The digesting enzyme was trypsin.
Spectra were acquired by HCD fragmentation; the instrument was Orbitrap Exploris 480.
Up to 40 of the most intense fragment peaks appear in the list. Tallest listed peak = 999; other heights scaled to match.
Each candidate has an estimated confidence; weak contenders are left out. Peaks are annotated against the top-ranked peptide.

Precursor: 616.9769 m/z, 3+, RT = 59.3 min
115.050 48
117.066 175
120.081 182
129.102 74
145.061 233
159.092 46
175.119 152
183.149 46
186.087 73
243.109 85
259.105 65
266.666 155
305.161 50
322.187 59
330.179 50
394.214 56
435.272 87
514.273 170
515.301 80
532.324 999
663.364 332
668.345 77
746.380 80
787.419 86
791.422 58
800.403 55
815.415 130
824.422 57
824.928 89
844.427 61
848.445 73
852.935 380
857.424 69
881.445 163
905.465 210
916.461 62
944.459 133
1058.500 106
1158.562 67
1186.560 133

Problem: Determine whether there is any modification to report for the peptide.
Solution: None.

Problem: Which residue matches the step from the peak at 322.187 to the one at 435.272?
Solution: Measured gap 113.085 versus residue mass 113.084: a match to leucine or isoleucine (L/I).

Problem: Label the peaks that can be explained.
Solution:
internal GG	115.05
a2	117.07
immonium F	120.08
b2	145.06
y1	175.12
internal GQ	186.09
internal GGQ	243.11
b4	259.11
y4++	266.67
y2-NH3	305.16
y2	322.19
y3	435.27
b6	514.27
y4-NH3	515.30
y4	532.32
y5	663.36
b8	668.35
y13++	746.38
a9	787.42
y6	791.42
b9	815.42
y15++	824.42
y15++ isotope	824.93
y16-NH3++	844.43
y7	848.45
y16++	852.94
y17++	881.45
y8	905.47
a10	916.46
b10	944.46
b12	1058.50
a13	1158.56
b13	1186.56

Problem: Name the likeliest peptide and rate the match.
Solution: SGGGVRPGFEGGQMPLFR
Probability correct: 0.99

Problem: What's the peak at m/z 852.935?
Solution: m/z 852.935 is identified as y16++, representing the last 16 residues (GGVRPGFEGGQMPLFR), charge 2+.

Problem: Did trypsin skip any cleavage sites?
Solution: None present.